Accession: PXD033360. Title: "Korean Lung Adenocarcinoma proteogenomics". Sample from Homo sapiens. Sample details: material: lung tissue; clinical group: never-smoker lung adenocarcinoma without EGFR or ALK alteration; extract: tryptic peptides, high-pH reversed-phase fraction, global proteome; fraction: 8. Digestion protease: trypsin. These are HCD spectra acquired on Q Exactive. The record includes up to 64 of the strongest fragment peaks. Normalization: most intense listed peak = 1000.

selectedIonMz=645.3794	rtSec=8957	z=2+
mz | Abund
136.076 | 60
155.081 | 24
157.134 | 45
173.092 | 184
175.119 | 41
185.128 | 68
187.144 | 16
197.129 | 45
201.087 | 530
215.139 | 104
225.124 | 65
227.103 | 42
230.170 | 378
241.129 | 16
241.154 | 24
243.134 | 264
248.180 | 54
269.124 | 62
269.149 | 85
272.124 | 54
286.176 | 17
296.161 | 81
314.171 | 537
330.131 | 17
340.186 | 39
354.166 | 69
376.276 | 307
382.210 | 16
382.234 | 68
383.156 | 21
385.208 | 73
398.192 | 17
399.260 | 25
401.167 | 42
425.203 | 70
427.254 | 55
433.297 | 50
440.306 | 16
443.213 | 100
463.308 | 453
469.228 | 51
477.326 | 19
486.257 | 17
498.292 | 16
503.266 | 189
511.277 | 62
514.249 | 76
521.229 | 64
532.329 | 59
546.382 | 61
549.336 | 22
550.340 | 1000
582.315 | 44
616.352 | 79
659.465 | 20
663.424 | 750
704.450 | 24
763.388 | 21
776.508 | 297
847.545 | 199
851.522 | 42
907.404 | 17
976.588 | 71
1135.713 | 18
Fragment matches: 157.134: int(AL-CO), 173.092: a2+, 185.128: int(AL), 201.087: b2+, 215.139: int(EL-CO), 225.124: int(EL-H2O), 230.170: tag ion, 243.134: int(EL), 286.176: a3+, 296.161: b3-H2O+, 314.171: b3+, 376.276: y1+, 425.203: b4-H2O+, 427.254: int(LEAL), 443.213: b4+, 463.308: y2+, 486.257: a5+, 514.249: b5+, 532.329: y3-H2O+, 550.340: y3+, 663.424: y4+, 776.508: y5+, 847.545: y6+, 976.588: y7+
Peptide candidates:
#1 AELEALLSSK(+229.16) (99%)
Monoisotopic mass: 1288.7441 Da; Backbone bonds with an ion: 8 of 9; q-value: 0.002; Protein match: Myosin-14 (MYH14, Q7Z406); Position in protein: 1528-1537; Species: Homo sapiens; Measured neutral mass: 1288.744 Da; Order taken from the database: A1-E2